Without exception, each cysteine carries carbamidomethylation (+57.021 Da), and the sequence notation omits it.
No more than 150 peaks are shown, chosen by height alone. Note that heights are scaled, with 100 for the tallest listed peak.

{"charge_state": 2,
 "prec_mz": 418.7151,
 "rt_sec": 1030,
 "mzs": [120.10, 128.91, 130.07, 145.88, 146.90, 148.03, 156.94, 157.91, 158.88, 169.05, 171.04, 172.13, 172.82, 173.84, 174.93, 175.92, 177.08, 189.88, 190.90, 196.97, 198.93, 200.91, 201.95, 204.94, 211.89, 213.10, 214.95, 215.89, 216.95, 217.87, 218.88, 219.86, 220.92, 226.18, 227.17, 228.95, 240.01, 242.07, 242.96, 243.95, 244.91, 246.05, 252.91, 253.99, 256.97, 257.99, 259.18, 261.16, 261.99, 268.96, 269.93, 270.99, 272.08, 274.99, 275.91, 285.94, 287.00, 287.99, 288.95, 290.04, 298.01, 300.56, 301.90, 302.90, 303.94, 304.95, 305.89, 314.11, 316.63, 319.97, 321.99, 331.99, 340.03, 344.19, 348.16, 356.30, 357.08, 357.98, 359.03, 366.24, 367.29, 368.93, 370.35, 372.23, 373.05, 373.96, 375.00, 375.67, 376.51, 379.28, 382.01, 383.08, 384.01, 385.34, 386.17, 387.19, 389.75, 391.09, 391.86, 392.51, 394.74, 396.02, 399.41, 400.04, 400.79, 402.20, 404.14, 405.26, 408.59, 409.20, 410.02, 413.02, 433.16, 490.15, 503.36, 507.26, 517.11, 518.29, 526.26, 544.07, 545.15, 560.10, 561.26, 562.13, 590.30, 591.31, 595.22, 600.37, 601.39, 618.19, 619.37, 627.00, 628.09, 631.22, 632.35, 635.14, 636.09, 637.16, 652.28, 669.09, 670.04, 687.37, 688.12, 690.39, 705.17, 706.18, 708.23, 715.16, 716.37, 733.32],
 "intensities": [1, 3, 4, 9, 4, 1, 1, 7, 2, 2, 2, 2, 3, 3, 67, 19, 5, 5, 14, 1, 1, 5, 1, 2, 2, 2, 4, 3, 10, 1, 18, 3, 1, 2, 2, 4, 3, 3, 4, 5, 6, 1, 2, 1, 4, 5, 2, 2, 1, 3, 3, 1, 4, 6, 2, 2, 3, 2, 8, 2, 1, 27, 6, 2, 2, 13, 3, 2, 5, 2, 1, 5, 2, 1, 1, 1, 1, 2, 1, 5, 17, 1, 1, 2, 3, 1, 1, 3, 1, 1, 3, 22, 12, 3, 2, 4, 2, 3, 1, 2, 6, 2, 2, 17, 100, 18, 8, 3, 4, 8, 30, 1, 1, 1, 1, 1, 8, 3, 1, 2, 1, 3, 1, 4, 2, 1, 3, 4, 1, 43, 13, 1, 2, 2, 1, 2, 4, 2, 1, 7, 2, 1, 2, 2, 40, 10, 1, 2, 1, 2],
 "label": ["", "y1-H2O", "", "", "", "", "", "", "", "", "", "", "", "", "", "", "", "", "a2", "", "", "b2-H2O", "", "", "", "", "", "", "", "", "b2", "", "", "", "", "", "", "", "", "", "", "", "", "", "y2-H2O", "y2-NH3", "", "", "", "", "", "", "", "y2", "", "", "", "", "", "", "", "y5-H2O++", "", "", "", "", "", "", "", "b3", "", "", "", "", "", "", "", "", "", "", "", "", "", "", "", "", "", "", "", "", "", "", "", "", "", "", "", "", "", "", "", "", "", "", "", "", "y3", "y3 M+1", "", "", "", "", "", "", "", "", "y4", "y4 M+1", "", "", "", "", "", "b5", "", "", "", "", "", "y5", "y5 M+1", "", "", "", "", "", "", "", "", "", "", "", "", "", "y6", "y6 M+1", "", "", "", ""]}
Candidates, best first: {"MSTLEQK": "near certain"}
Modifications: none
Formula: C34H61N9O13S
Error: +5.6 ppm
From protein: Ribosome maturation factor RimP (rimP, P0A8A8)
Species: Escherichia coli
Measured neutral mass: 835.416 Da
Stretches of unproven order: Q6-K7

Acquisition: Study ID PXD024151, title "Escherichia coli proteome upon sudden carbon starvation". The analysed material came from Escherichia coli. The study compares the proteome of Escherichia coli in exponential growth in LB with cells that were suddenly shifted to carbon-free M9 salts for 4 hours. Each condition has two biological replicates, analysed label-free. Enzyme used for proteolysis: trypsin. Instrument: LTQ Orbitrap Elite (fragmentation by CID). The fragment scans are low resolution (about ±0.5 m/z).